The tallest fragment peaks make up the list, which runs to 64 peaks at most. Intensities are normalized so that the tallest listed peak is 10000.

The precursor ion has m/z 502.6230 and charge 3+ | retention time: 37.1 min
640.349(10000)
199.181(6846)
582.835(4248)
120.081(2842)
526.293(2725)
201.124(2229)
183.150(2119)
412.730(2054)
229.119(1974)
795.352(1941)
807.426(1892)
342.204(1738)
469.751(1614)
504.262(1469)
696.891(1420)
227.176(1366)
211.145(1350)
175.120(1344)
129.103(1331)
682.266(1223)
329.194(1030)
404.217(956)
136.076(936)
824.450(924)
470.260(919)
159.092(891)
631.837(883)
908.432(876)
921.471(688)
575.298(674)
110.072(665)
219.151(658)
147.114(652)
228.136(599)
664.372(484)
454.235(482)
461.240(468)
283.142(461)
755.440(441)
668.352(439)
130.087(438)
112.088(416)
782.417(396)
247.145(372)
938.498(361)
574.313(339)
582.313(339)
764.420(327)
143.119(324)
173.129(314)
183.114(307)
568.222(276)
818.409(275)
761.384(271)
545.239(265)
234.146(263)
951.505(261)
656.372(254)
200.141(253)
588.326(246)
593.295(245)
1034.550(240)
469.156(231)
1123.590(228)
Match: LIDILNPQNRPGR, 0.99
Mods: none
Chemical formula: C65H112N22O19
Precursor error: -0.2 ppm
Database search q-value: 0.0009
Annotation: 112.088 [Imm-R-NH3] | 175.120 [y1] | 199.181 [a2] | 200.141 [int. LN-CO] | 201.124 [int. ID-CO] | 227.176 [b2] | 228.136 [int. LN] | 229.119 [int. ID] | 329.194 [y3] | 342.204 [b3] | 404.217 [y7-NH3²⁺] | 412.730 [y7²⁺] | 461.240 [y8-NH3²⁺] | 469.751 [y8²⁺] | 526.293 [y9²⁺] | 582.313 [y5-NH3] | 582.835 [y10²⁺] | 631.837 [y11-NH3²⁺] | 640.349 [y11²⁺] | 696.891 [y12²⁺] | 807.426 [y7-NH3] | 824.450 [y7] | 921.471 [y8-NH3] | 938.498 [y8] | 1034.550 [y9-NH3]

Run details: Digestion: trypsin. The technique used to fragment the peptides was HCD.